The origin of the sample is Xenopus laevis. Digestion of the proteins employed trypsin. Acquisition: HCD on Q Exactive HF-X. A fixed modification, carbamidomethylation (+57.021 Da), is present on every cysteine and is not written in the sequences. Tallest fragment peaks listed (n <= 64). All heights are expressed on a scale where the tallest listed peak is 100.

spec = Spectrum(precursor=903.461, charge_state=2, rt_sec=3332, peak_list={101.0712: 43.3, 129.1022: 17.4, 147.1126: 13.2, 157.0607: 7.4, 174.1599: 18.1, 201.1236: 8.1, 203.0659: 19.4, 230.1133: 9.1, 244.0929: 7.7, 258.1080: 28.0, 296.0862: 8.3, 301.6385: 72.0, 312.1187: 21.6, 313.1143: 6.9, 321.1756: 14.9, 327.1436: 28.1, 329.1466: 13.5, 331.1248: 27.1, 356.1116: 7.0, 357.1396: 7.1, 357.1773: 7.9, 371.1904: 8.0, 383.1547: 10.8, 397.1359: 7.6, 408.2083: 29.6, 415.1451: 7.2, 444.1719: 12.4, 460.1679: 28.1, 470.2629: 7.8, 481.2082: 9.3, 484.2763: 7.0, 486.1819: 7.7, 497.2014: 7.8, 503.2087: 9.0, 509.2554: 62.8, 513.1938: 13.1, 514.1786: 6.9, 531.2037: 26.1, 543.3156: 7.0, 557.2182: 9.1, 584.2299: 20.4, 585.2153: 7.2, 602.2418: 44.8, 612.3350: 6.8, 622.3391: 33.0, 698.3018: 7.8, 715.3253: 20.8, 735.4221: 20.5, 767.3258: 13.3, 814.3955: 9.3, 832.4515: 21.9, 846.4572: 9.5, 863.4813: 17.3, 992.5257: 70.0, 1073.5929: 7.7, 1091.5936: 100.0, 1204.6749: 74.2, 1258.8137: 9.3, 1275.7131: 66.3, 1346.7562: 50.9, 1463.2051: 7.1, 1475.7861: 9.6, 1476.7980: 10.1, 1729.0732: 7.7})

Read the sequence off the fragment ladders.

Precursor at m/z 903.461 and 2+, hence neutral mass 1804.907 Da.

y ions in order from the C-terminus, measured from water plus a proton (19.018):
y1 147.1126: +128.0948 = K
y3 321.1756: +174.0630 = maybe S + S
y4 408.2083: +87.0327 = S
y5 509.2554: +101.0471 = T
y6 622.3391: +113.0837 = L/I
y7 735.4221: +113.0830 = L/I
y8 863.4813: +128.0592 = Q
y9 992.5257: +129.0444 = E
y10 1091.5936: +99.0679 = V
y11 1204.6749: +113.0813 = L/I
y12 1275.7131: +71.0382 = A
y13 1346.7562: +71.0431 = A
y14 1475.7861: +129.0299 = E
From: last y ion; to: whole peptide (MH+); difference: 330.13 = a stretch that the mass alone does not identify

From a start of one proton (1.007), the b ions read from the N-terminal end:
b2 203.0659: +202.0586 = a gap, perhaps A + M, or D + S
b3 331.1248: +128.0589 = Q
b4 460.1679: +129.0431 = E
b5 531.2037: +71.0358 = A
b6 602.2418: +71.0381 = A
b7 715.3253: +113.0835 = L/I
b8 814.3955: +99.0702 = V

These singly charged ions give only part of the sequence: [202.0586]QEAALVEQLLTS[174.0630]K. L = Leu or Ile.

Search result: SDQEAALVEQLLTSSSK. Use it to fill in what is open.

Gap 202.0586 -> SD (202.059)
Gap 174.0630 -> SS (174.064)
The whole peptide comes to 1804.905 Da, against 1804.907 measured.

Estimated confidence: confident, 99%
Peak assignments:
101.0712: immonium Q
129.1022: y1-H2O
147.1126: y1
203.0659: b2
230.1133: int(QE-CO)
244.0929: int(DQ)
258.1080: int(QE)
313.1143: b3-H2O
321.1756: y3
329.1466: int(QEA)
331.1248: b3
357.1773: int(VEQ)
371.1904: int(EQL)
408.2083: y4
444.1719: int(DQEA)
460.1679: b4
470.2629: int(LVEQ)
484.2763: int(EQLL)
503.2087: a5
509.2554: y5
513.1938: b5-H2O
514.1786: b5-NH3
531.2037: b5
584.2299: b6-H2O
585.2153: b6-NH3
602.2418: b6
622.3391: y6
698.3018: b7-NH3
715.3253: b7
735.4221: y7
814.3955: b8
846.4572: y8-NH3
863.4813: y8
992.5257: y9
1091.5936: y10
1204.6749: y11
1275.7131: y12
1346.7562: y13
1475.7861: y14
1476.7980: y14 13C